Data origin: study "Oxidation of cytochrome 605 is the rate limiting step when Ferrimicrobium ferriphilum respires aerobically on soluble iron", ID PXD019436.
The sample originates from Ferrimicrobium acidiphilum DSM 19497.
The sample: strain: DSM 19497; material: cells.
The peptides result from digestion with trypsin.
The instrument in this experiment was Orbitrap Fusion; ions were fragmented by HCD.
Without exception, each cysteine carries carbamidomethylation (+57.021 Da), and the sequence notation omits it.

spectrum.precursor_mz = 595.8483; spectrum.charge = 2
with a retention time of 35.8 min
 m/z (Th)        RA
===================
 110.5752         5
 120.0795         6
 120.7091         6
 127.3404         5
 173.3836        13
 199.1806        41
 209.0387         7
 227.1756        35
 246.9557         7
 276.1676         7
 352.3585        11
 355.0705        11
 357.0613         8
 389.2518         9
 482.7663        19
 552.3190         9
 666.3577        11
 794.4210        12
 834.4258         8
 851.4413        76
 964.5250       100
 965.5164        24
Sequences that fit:
* LLLGQNYLTR [0.99]
Modified residues: none
Theoretical neutral mass: 1189.6819 Da
Precursor mass error: +0.1 ppm
Explained intensity: 74%
Bond coverage: 7 of 9
Protein match: Hyaluronan synthase (hyaD1, A0A0D8FVD0)
Residues: 266-275
Species: Ferrimicrobium acidiphilum
Measured neutral mass: 1189.682 Da
Termini: one end was not made by the enzyme
Annotated peaks: [(199.1806, "a2"), (227.1756, "b2"), (276.1676, "y2"), (389.2518, "y3"), (482.7663, "y8++"), (552.3190, "y4"), (666.3577, "y5"), (794.4210, "y6"), (851.4413, "y7"), (964.5250, "y8")]